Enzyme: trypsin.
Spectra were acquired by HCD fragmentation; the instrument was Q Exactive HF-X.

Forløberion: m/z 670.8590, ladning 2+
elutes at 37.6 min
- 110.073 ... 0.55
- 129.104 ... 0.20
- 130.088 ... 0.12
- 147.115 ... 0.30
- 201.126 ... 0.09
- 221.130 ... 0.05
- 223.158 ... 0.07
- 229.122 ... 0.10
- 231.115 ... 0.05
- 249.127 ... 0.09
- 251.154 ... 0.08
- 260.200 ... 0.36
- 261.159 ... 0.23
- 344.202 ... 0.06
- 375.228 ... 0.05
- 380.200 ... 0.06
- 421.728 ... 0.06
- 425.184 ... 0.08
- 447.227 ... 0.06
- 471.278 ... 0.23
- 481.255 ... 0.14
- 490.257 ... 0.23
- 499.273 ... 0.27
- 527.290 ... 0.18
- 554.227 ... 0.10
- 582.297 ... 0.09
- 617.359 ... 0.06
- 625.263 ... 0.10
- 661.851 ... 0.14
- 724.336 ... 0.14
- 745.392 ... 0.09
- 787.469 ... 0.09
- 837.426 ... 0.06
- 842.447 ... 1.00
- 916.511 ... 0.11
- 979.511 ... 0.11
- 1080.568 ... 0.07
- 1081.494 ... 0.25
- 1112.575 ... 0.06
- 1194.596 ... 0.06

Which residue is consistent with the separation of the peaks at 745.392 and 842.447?
The spacing of 97.055 matches proline (P), whose residue mass is 97.053.

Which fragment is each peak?
y9 842.447, immonium H 110.073, y1 147.115, b4 499.273, y3 261.159, a4 471.278, y10 2+ 490.257, y1-H2O 129.104, prec-H2O 2+ 661.851, y1-NH3 130.088, y10 979.511, y8 745.392, int. PGIQAD 582.297, b2 249.127, int. IH 251.154, b10 1080.568, int. IH-CO 223.158, b3-H2O 344.202, y9 2+ 421.728, y5 447.227, b12 1194.596, b2-H2O 231.115, a2 221.130

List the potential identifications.
FTIHPGIQADGGK
Confidence: very strong, 99%
Alternative assignments: -
Likely co-fragmented peptide: TGEHEAVLEDLK, charge 2, m/z 670.85; its peaks: y2 260.200, y3 375.228, b4 425.184, b5 554.227, y5 617.359, b6 625.263, b7 724.336, y7 787.469, b8 837.426, y8 916.511, b10 1081.494